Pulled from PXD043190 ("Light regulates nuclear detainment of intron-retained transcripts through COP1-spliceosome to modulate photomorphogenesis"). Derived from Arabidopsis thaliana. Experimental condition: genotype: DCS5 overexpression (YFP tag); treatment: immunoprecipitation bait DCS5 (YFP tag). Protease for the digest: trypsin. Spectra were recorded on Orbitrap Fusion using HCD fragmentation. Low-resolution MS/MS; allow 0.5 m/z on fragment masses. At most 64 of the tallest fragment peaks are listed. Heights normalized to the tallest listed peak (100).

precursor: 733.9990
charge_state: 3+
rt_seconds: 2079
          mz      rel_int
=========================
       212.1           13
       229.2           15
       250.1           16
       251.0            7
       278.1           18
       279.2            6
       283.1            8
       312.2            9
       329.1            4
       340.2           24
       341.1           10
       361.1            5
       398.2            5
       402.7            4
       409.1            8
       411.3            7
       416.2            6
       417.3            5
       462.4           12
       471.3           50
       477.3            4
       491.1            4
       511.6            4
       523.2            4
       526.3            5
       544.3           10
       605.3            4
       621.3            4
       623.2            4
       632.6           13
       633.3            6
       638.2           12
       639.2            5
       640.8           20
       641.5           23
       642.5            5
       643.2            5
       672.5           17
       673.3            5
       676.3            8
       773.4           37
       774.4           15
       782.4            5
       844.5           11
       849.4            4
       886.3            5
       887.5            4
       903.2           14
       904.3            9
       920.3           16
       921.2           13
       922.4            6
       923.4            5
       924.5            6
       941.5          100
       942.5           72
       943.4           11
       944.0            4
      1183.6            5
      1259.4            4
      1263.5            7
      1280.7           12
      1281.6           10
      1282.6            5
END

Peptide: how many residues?
Residues: 21.

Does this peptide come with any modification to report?
No, nothing to report.

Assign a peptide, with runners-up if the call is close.
1. NYMNDPNAPGGQPATQQSGPR, probability 99%

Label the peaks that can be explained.
250.1: a2
278.1: b2
312.2: y3-NH3
329.1: y3
398.2: y4-H2O
409.1: b3
416.2: y4
471.3: y9^2
523.2: b4
544.3: y5
638.2: b5
639.2: b5 M+1
640.8: y13^2
672.5: y6
673.3: y6 M+1
676.3: y14^2
773.4: y7
774.4: y7 M+1
844.5: y8
849.4: b7
903.2: b8-NH3
904.3: b8-NH3 M+1
920.3: b8
924.5: y9-NH3
941.5: y9
942.5: y9 M+1
1183.6: y12
1259.4: b12
1280.7: y13
1281.6: y13 M+1

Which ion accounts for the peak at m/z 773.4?
m/z: 773.4 | Ion: y7 | Description: the last 7 residues (TQQSGPR), charge 1+

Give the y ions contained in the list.
y3, y4, y5, y6, y7, y8, y9, y12, y13 and y14.